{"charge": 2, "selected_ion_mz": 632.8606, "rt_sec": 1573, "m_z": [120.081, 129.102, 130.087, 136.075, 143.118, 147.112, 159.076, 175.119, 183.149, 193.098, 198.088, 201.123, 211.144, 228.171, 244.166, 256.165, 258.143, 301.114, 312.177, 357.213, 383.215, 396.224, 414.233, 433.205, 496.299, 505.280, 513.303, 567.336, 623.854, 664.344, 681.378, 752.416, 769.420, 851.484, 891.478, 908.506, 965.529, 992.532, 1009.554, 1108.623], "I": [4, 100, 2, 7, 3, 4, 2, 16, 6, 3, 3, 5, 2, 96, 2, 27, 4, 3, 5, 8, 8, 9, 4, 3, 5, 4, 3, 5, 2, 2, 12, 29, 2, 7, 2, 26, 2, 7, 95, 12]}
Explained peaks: 129.10 -> a1; 228.17 -> a2; 1009.55 -> y10; 752.42 -> y7; 256.17 -> b2; 908.51 -> y9; 175.12 -> y1; 681.38 -> y6; 1108.62 -> y11; 396.22 -> b4-H2O; 383.22 -> y3; 357.21 -> b3; 992.53 -> y10-NH3; 851.48 -> y8; 567.34 -> y5; 201.12 -> int. VT; 496.30 -> y4; 312.18 -> y2; 505.28 -> y10²⁺; 258.14 -> int. VTG; 414.23 -> b4; 513.30 -> b5; 769.42 -> b8; 623.85 -> precursor-H2O²⁺; 891.48 -> y9-NH3; 159.08 -> int. TG
ID: (+57.02)-VVTGVANALAHR [fairly confident]
Modified residues: carbamidomethylation on the N-terminus
Chemical formula: C54H93N19O16
Matched intensity: 91%
Cleavages seen: 11 of 11
Protein: Hemoglobin fetal subunit beta (P02081)
Species: Bos taurus

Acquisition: The sample material stems from Megalocytivirus sp. The sample: strain: FD201807; material: supernatant of virus-infected cells; genome: OQ475017. The digesting enzyme was trypsin. Instrument: Q Exactive HF, HCD.